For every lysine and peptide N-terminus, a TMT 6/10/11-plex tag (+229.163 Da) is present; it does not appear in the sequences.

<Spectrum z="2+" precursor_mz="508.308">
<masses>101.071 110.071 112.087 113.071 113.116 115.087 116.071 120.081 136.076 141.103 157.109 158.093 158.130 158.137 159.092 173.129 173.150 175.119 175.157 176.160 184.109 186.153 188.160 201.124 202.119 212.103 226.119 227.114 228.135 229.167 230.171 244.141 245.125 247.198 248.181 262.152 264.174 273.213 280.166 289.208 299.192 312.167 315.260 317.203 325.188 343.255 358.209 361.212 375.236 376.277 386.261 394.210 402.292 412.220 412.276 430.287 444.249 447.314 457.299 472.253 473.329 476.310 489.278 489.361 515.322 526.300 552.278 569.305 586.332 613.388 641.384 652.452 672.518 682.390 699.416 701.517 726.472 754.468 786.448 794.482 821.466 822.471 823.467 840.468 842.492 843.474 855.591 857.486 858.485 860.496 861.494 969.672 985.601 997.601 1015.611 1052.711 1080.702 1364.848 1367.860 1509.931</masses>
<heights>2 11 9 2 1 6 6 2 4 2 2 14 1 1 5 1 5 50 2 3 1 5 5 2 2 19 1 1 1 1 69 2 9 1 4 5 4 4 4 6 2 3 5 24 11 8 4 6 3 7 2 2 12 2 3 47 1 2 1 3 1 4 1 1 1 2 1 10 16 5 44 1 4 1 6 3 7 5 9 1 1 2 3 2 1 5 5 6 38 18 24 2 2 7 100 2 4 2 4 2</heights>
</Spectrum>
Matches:
#1 SLPNLSR [0.99]
PTMs: only the fixed ones | Formula: C41[13C]4H79N12[15N]O13 | Theoretical neutral mass: 1014.6025 Da | Intensity explained: 60% | Bonds covered: 6 of 6 | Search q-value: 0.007 | From protein: SLAIN motif-containing protein 2 (SLAIN2, Q9P270) | Species: Homo sapiens
Marked peaks: 1015.611 prec | 230.171 whole tag | 175.119 y1 | 430.287 b2 | 641.384 b4 | 317.203 b1 | 586.332 y5 | 158.093 y1-NH3 | 402.292 a2 | 325.188 LPN internal | 569.305 y5-NH3 | 245.125 y2-NH3 | 112.087 imm R-NH3 | 726.472 a5 | 289.208 a1 | 699.416 y6 | 754.468 b5 | 613.388 a4 | 262.152 y2 | 358.209 y3-NH3 | 472.253 y4-NH3 | 412.276 b2-H2O | 375.236 y3 | 412.220 PNLS internal | 157.109 y1-H2O | 244.141 y2-H2O | 682.390 y6-NH3 | 489.278 y4

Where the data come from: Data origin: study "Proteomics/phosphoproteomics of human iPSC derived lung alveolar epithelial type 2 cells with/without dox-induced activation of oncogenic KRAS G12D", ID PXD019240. The sample under study is from Homo sapiens. Sample details: strain: iPSC line with NKX2-1 GFP and SFTPC tdTomato reporters; material: iPSC-derived alveolar epithelial type 2 cells; genotype: doxycycline-inducible KRAS G12D in AAVS1; extract: whole proteome; tmt mix: doxycycline vs vehicle. Proteolysis: trypsin. Source instrument: Q Exactive HF-X. The peak lists were processed by MaxQuant, which moves fragments of known charge to their 1+ m/z.